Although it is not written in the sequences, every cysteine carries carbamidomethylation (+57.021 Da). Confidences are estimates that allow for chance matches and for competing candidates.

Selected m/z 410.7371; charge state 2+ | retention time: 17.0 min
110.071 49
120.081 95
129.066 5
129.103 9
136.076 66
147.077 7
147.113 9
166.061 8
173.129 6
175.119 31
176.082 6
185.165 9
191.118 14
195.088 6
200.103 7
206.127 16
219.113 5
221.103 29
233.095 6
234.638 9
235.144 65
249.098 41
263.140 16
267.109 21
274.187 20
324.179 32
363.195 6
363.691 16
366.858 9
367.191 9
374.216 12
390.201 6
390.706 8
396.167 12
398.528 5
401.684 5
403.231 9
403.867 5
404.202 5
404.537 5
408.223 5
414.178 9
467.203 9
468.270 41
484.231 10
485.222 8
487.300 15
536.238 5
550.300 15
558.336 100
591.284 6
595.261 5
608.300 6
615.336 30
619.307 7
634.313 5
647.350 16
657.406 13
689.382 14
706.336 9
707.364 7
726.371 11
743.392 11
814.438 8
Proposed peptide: YVALAQR, 99%
Matched intensity: 30%
Bond coverage: 5 of 6
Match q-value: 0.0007
Measured neutral mass: 819.460 Da
Peptide ends: one end was not made by the enzyme
Residues whose order the peaks leave open: A5-Q6
Assigned peaks:
imm Y 136.076
y_1 175.119
a_2 235.144
b_2 263.140
y_3 374.216
y_4 487.300
y_5 558.336
y_6 657.406

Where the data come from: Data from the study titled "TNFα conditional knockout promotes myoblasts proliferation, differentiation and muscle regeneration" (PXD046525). Sample source (organism): Mus musculus. Recorded for this sample: material: primary myoblasts; genotype: floxed control (Tnf flox); time: 2 days differentiation; extract: cytoplasmic protein fraction. Digested with trypsin. Acquisition details: instrument Orbitrap Exploris 480, fragmentation HCD.